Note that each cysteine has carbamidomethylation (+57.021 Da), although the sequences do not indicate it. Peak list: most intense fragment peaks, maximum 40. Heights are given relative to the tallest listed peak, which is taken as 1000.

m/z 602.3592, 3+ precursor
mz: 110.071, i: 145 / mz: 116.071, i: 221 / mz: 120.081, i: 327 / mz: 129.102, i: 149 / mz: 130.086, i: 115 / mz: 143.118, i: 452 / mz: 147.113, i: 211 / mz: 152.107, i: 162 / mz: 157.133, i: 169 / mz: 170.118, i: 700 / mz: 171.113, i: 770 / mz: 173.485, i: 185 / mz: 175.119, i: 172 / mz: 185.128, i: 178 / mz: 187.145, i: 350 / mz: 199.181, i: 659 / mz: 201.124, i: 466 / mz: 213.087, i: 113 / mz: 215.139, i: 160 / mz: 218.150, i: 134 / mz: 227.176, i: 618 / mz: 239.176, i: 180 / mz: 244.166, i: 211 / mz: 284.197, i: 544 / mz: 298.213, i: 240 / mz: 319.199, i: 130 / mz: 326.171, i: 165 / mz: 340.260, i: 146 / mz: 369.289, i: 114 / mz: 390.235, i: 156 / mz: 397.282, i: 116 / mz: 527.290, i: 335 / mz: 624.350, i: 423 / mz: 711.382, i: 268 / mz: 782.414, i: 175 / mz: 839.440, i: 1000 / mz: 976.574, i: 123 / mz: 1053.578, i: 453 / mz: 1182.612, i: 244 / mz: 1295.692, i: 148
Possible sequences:
1. VALLLLEK(hib)GASPHATAK, fairly high, 90%
Modifications: hydroxyisobutyrylation on K8; Elemental formula: C82H141N21O24; Bond coverage: 15 of 16; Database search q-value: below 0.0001; Precursor neutral mass: 1804.056 Da; Residues the ladder does not order: V1-A2
Fragment assignments:
- y1, 147.113
- y2, 218.150
- y3, 319.199
- y4, 390.235
- y5, 527.290
- y6, 624.350
- y7, 711.382
- y8, 782.414
- y9, 839.440
- y10, 1053.578
- y11, 1182.612
- y12, 1295.692
- b2, 171.113
- b3, 284.197
- b4, 397.282
- y1-H2O, 129.102
- y1-NH3, 130.086
- y2-NH3, 201.124
- a2, 143.118
- a4, 369.289
- internal AL-CO, 157.133
- internal AL, 185.128
- internal LL-CO, 199.181
- internal LL, 227.176
- internal ALL, 298.213
- internal LLL, 340.260
- imm(H), 110.071

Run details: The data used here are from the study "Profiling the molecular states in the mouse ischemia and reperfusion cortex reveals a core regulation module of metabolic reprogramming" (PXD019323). The analysed material came from Mus musculus. Digestion enzyme: trypsin. Run on Q Exactive Plus, fragmented with HCD.